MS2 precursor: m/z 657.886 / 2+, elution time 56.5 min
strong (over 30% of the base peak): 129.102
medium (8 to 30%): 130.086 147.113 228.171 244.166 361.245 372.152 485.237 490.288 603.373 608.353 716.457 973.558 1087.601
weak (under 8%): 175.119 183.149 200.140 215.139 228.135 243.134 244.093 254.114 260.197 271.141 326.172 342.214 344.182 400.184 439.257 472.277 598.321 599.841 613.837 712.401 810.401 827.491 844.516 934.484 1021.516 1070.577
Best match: VKNEQIIETIK (0.99)
Elemental formula: C58H103N15O19 | Calculated mass: 1313.7555 Da | Cleavages seen: 10 of 10 | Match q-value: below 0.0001 | Neutral mass: 1313.757 Da | Order taken from the database: none
Assignments:
m/z 129.102: y1-H2O
m/z 130.086: y1-NH3
m/z 147.113: y1
m/z 215.139: internal TI
m/z 228.171: b2
m/z 243.134: internal IE
m/z 244.093: internal NE
m/z 260.197: y2
m/z 326.172: internal IET-H2O
m/z 342.214: b3
m/z 344.182: internal IET
m/z 361.245: y3
m/z 372.152: internal NEQ
m/z 472.277: y4-H2O
m/z 485.237: internal NEQI
m/z 490.288: y4
m/z 599.841: y10-NH3²⁺
m/z 603.373: y5
m/z 608.353: y10²⁺
m/z 712.401: b6
m/z 716.457: y6
m/z 827.491: y7-NH3
m/z 844.516: y7
m/z 973.558: y8
m/z 1070.577: y9-NH3
m/z 1087.601: y9

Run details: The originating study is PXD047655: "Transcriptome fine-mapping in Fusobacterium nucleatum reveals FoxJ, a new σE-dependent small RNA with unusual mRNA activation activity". The sample originates from Fusobacterium nucleatum subsp. nucleatum ATCC 23726. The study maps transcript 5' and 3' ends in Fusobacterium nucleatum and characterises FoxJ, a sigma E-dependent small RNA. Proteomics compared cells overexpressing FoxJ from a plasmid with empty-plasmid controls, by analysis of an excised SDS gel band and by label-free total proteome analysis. Sample conditions: strain: ATCC 23726; material: cells; genome: NZ_CP028109.1. Proteins were proteolysed with trypsin. Measured on Orbitrap Fusion (HCD).